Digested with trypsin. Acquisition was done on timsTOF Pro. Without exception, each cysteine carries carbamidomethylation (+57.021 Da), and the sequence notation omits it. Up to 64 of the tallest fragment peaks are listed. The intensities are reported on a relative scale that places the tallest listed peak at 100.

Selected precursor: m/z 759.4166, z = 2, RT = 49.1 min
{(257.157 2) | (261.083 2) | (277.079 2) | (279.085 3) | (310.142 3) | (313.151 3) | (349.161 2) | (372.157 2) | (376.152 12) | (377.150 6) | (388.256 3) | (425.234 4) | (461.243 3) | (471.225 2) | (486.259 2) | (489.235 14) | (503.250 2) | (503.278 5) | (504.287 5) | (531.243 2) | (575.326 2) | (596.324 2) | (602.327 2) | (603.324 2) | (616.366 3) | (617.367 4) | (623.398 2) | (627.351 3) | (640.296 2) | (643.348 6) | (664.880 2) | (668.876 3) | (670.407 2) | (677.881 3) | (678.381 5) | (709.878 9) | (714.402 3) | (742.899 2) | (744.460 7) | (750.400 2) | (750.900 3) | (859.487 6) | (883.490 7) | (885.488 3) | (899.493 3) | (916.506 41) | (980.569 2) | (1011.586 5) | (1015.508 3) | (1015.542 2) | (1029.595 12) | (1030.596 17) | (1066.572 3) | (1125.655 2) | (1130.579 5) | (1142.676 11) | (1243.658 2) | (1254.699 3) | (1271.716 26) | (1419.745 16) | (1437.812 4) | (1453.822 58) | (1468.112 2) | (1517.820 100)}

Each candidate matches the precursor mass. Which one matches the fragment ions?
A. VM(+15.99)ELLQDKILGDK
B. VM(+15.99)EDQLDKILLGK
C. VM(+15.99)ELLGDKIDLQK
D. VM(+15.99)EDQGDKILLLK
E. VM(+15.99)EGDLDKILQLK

C, namely VM(+15.99)ELLGDKIDLQK. How many b and y ions does each candidate match? 8 for A, 4 for B, 16 for C, 4 for D and 6 for E.

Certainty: 99%
Peak labels:
- 388.26: y3
- 503.28: y4
- 616.37: y5
- 744.46: y6
- 859.49: y7
- 916.51: y8
- 1029.60: y9
- 1142.68: y10
- 1271.72: y11
- 709.88: y12++
- 376.15: b3
- 489.24: b4
- 602.33: b5
- 1015.54: b9
- 1130.58: b10
- 1243.66: b11
- 486.26: y4-NH3
- 899.49: y8-NH3
- 1011.59: y9-H2O
- 1125.66: y10-NH3
- 1254.70: y11-NH3
- 627.35: y11-H2O++
- 677.88: y12-CH4SO++
- 471.23: b4-H2O
- 1066.57: b10-CH4SO
- 461.24: a4
- 750.40: prec-H2O++
- 750.90: prec-NH3++
- 1517.82: prec
- 503.25: internal-M(+15.99)ELL
- 678.38: y12-CH4SO++ isotope